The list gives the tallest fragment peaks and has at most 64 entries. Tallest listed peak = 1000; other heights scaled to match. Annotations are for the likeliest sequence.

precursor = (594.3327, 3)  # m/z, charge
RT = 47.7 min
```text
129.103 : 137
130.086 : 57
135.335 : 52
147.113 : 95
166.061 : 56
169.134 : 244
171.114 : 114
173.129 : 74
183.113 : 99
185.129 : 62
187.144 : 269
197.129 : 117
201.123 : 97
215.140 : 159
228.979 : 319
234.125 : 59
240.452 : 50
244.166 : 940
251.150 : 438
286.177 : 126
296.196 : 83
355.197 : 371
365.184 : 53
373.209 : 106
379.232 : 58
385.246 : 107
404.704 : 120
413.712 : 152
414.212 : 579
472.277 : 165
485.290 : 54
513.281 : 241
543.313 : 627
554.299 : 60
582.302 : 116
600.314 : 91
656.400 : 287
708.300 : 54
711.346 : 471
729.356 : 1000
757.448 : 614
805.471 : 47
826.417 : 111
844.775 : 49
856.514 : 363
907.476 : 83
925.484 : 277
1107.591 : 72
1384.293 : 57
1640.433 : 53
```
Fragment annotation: 147.11 [y1 +K] | 244.17 [y2 +P] | 373.21 [y3 +E] | 472.28 [y4 +V] | 543.31 [y5 +A] | 656.40 [y6 +I] | 757.45 [y7 +T] | 379.23 [y7^2] | 856.51 [y8 +V] | 251.15 [b2 +LH] | 414.21 [b3 +Y] | 513.28 [b4 +V] | 600.31 [b5 +S] | 729.36 [b6 +E] | 365.18 [b6^2] | 826.42 [b7 +P] | 413.71 [b7^2] | 925.48 [b8 +V] | 129.10 [y1-H2O] | 130.09 [y1-NH3] | 355.20 [y3-H2O] | 582.30 [b5-H2O] | 711.35 [b6-H2O] | 404.70 [b7-H2O^2] | 907.48 [b8-H2O] | 1107.59 [b10-H2O] | 554.30 [b10-H2O^2] | 485.29 [a4] | 169.13 [int. PV-CO] | 171.11 [int. AV] | 173.13 [int. VT-CO] | 183.11 [int. VT-H2O] | 185.13 [int. IA] | 187.14 [int. TI-CO] | 197.13 [int. PV] | 201.12 [int. VT] | 215.14 [int. TI] | 286.18 [int. TIA] | 296.20 [int. PVV] | 385.25 [int. VTIA]
Potential peptides:
1) LHYVSEPVVTIAVEPK	99%
Mods: none; Intensity explained: 92%; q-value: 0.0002; Neutral mass: 1779.976 Da

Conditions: Conditions of this sample: organism: Metallosphaera javensis; material: whole cells; treatment: none (host monoculture). Proteolytic enzyme: trypsin. Peptides were fragmented with HCD and the spectra were recorded on Orbitrap Exploris 480.